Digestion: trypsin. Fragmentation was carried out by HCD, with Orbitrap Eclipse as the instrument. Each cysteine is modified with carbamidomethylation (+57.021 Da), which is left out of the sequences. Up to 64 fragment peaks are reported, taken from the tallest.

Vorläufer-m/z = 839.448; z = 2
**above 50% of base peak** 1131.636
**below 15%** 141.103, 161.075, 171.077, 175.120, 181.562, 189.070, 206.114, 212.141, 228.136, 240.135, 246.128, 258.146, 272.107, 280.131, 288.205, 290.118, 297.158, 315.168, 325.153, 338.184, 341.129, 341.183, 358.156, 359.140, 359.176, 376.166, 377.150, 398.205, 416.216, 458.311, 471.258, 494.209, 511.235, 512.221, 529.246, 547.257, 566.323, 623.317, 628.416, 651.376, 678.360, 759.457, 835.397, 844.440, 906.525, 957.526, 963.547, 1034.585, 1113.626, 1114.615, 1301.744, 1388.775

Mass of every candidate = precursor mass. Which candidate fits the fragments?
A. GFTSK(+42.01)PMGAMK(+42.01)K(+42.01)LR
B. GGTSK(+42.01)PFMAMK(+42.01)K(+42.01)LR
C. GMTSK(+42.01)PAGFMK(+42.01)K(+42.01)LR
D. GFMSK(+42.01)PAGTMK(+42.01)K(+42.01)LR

Choice C, GMTSK(+42.01)PAGFMK(+42.01)K(+42.01)LR. The matched b and y ions number 5 for A, 6 for B, 17 for C and 5 for D.

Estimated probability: 90%
Peak assignments: 161.075 = a2; 175.120 = y1; 189.070 = b2; 240.135 = internal SK(+42.01)-H2O; 258.146 = internal SK(+42.01); 272.107 = b3-H2O; 288.205 = y2; 290.118 = b3; 359.140 = b4-H2O; 377.150 = b4; 458.311 = y3; 529.246 = b5-H2O; 547.257 = b5; 566.323 = y9 2+; 628.416 = y4; 651.376 = y10 2+; 759.457 = y5; 906.525 = y6; 963.547 = y7; 1034.585 = y8; 1114.615 = y9-NH3; 1131.636 = y9; 1301.744 = y10; 1388.775 = y11